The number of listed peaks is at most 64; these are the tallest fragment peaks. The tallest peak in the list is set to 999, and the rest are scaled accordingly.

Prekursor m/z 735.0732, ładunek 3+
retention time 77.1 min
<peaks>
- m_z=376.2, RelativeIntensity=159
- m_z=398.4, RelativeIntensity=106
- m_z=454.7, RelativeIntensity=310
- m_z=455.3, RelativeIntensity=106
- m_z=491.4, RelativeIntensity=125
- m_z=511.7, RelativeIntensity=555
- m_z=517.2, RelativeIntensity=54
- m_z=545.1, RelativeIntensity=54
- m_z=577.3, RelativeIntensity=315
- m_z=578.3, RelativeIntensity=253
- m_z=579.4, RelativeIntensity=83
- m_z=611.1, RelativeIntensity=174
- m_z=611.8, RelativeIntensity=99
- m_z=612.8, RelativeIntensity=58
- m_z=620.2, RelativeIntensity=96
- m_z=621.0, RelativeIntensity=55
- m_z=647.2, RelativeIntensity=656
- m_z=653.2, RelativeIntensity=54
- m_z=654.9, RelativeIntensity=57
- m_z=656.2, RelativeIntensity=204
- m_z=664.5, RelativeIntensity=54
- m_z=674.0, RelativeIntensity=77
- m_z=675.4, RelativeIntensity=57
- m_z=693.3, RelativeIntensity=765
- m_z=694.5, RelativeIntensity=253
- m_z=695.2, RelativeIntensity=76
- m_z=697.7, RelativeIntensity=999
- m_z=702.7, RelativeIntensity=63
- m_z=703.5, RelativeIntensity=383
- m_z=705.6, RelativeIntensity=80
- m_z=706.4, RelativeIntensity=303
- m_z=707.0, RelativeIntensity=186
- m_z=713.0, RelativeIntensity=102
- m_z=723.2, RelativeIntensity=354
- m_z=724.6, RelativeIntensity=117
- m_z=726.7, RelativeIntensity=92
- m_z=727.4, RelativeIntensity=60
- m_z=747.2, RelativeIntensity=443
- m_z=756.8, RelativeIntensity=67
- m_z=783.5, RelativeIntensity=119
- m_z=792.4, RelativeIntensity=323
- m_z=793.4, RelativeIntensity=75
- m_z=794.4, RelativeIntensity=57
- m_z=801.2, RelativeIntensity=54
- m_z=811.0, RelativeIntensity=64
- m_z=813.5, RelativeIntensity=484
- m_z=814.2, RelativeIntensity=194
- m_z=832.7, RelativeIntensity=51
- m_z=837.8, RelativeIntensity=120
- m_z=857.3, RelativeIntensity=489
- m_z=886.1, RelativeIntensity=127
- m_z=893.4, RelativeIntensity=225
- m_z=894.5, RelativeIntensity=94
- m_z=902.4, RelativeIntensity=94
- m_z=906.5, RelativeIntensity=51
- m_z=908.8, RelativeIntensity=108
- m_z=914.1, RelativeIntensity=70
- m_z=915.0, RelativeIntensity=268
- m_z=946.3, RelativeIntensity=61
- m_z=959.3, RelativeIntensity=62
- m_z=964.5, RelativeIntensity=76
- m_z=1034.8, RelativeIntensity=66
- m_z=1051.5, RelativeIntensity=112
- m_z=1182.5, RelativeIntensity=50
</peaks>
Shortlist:
- (+229.16)-SDLHLILMSATVDSDK(+229.16) [secure]
Molecular formula: C90[13C]8H165N21[15N]2O31S
Error: +0.3 ppm
Intensity explained: 50%
Bonds covered: 11 of 15
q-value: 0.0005
Marked peaks: 376.2 [y1]; 491.4 [y2]; 578.3 [y3]; 693.3 [y4]; 792.4 [y5]; 893.4 [y6]; 964.5 [y7]; 1051.5 [y8]; 1182.5 [y9]; 398.4 [b5++]; 454.7 [b6++]; 511.7 [b7++]; 577.3 [b8++]; 620.2 [b9++]; 656.2 [b10++]; 706.4 [b11++]; 813.5 [b13++]; 857.3 [b14++]; 915.0 [b15++]; 675.4 [y4-H2O]; 579.4 [y3 13C]; 694.5 [y4 13C]; 793.4 [y5 13C]; 894.5 [y6 13C]

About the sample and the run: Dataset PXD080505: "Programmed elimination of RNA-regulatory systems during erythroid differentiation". Organisms in this study: Homo sapiens and Mus musculus. Experimental condition: material: sorted blood reticulocytes; method: TMT multiplexed, SPS-MS3 with FAIMS; fraction: BPRP fraction 11. Peptides were generated by digestion with trypsin. Fragmentation was done with CID. The fragment scans are low resolution (about ±0.5 m/z).